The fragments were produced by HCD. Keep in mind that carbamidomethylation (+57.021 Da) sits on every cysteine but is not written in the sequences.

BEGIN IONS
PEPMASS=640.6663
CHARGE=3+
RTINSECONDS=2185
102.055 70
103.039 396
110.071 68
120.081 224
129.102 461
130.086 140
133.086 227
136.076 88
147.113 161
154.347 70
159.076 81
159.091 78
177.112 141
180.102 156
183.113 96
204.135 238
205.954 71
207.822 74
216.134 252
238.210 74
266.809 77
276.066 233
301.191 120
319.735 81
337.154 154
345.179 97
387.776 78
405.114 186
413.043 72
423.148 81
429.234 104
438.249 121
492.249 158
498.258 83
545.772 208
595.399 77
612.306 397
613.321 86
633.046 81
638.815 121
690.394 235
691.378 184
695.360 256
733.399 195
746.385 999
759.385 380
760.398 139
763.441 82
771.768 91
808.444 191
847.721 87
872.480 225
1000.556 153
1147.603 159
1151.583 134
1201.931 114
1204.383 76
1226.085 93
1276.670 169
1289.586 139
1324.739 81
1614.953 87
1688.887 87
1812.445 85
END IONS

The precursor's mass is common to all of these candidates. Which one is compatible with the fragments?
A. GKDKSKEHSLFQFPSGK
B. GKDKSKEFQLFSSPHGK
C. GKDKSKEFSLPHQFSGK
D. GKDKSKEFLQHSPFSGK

GKDKSKEFQLFSSPHGK (B). Matched b and y ions: 5 for A, 8 for B, 5 for C and 6 for D.

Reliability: confident, 99%
Peak assignments:
imm E 102.055
imm H 110.071
imm F 120.081
y1-H2O+ 129.102
y1-NH3+ 130.086
y1+ 147.113
y2+ 204.135
internal-SKE 345.179
y4+ 438.249
y9-NH3++ 492.249
b5-H2O+ 498.258
y6+ 612.306
y11++ 638.815
y13++ 746.385
y7+ 759.385
y10+ 1147.603